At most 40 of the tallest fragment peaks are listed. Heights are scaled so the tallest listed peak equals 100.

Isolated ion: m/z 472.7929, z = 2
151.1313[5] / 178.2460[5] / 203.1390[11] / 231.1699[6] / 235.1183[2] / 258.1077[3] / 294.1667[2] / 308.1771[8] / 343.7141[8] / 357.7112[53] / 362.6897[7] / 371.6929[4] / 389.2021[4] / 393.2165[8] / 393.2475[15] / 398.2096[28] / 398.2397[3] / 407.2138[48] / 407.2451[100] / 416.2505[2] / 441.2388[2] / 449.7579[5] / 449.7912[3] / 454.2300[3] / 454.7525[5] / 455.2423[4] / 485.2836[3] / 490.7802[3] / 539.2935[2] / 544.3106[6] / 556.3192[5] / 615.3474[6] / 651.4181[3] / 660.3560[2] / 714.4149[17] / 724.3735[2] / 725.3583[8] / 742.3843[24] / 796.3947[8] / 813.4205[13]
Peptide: HRHIAVVL (prob. 0.99)
Mods: none
Formula: C43H73N15O9
Precursor mass error: -0.3 ppm
Matched intensity: 46%
Bonds covered: 5 of 7
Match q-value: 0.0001
Protein match: Syntaxin-binding protein 3 (STXBP3, O00186)
Position in protein: 294-301
Residues the ladder does not order: H1-R2, H3-I4
Explained peaks: 231.1699: y2, 651.4181: y6, 294.1667: b2, 544.3106: b4, 615.3474: b5, 308.1771: b5^2+, 714.4149: b6, 357.7112: b6^2+, 407.2451: b7^2+, 398.2397: b7-H2O^2+
Apparently also in the isolation window: QRVTAGEAL (2+), giving 203.1390: y2, 389.2021: y4, 485.2836: b4, 556.3192: b5, 660.3560: y7, 742.3843: b7, 813.4205: b8

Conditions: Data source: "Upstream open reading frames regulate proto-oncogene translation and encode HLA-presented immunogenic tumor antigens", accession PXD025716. The sample derives from Homo sapiens. Sample details: material: CD34-enriched hematopoietic progenitor cells from mobilized blood; clinical group: benign (no hematological malignancy); extract: HLA class I peptides (W6/32 immunoaffinity); method: nano-LC-MS/MS, Orbitrap Fusion Lumos, CID, positive. No protease was added before measurement. Which fragmentation method? CID.